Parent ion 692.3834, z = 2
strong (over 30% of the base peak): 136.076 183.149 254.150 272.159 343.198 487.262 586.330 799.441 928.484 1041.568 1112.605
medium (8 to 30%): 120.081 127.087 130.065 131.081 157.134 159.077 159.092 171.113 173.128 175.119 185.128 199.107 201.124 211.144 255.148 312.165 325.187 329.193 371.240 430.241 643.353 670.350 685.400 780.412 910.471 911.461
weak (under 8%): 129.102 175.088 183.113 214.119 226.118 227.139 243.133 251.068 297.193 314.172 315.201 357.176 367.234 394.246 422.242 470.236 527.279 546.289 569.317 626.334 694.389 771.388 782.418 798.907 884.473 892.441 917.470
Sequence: ASIALENVVGTGPR (firm, 99%)
PTMs: none
Chemical formula: C59H102N18O20
Explained intensity: 66%
Bond coverage: 11 of 13
Protein's organism: Salpingoeca rosetta
Observed mass: 1382.752 Da
Explained peaks: 131.081 [a2] | 157.134 [internal-IA-CO] | 159.077 [b2] | 173.128 [internal-SI-CO] | 175.119 [y1] | 183.113 [internal-SI-H2O] | 185.128 [internal-IA] | 201.124 [internal-SI] | 214.119 [internal-NV] | 243.133 [internal-LE] | 254.150 [b3-H2O] | 255.148 [y2-NH3] | 272.159 [b3] | 312.165 [y3-NH3] | 314.172 [internal-ALE] | 315.201 [a4] | 325.187 [b4-H2O] | 329.193 [y3] | 343.198 [b4] | 357.176 [internal-LEN] | 430.241 [y4] | 470.236 [y5-NH3] | 487.262 [y5] | 586.330 [y6] | 685.400 [y7] | 782.418 [y8-NH3] | 799.441 [y8] | 910.471 [y9-H2O] | 911.461 [y9-NH3] | 928.484 [y9] | 1041.568 [y10]

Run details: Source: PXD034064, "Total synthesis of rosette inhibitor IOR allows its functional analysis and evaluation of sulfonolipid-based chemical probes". Peptides were generated by digestion with trypsin.